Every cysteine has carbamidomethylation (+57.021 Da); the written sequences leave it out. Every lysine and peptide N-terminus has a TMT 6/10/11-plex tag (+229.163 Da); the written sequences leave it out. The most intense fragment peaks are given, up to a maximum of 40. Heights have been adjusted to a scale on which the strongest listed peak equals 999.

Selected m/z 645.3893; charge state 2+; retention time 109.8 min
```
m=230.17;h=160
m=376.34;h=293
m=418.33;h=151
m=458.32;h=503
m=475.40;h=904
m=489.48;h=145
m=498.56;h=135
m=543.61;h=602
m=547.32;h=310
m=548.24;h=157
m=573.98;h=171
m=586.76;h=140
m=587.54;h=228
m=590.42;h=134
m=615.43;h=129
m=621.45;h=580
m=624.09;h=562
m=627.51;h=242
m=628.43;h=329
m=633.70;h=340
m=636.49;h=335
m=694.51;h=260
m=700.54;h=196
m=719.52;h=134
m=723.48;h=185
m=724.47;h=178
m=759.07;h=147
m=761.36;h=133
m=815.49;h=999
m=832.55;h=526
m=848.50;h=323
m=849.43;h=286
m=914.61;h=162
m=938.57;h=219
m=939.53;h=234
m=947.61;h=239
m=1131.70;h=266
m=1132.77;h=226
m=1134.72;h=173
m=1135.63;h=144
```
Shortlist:
1. LDLEDVK (0.99)
Elemental formula: C52[13C]8H102N10[15N]2O18; Explained intensity: 43%; Cleavages seen: 6 of 6; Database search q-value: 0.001; Organism: Homo sapiens
Peaks accounted for: 376.34 is y1 | 458.32 is b2 | 475.40 is y2 | 543.61 is a3 | 590.42 is y3 | 636.49 is precursor-H2O(2+) | 700.54 is b4 | 719.52 is y4 | 815.49 is b5 | 832.55 is y5 | 914.61 is b6 | 947.61 is y6

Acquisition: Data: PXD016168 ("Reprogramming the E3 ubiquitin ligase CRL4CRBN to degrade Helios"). Organism(s): Homo sapiens. Recorded for this sample: run type: fraction series; strain: Jurkat; material: cells; health: T-cell acute lymphoblastic leukemia cell line; time: 4 hours; tmt channels: vehicle (DMSO) x3, ALV1 1 µM, ALV2 1 µM; fraction: 19. Digested with trypsin. How were the spectra acquired? On Orbitrap Fusion Lumos, using CID. Fragment m/z values are accurate only to about 0.5.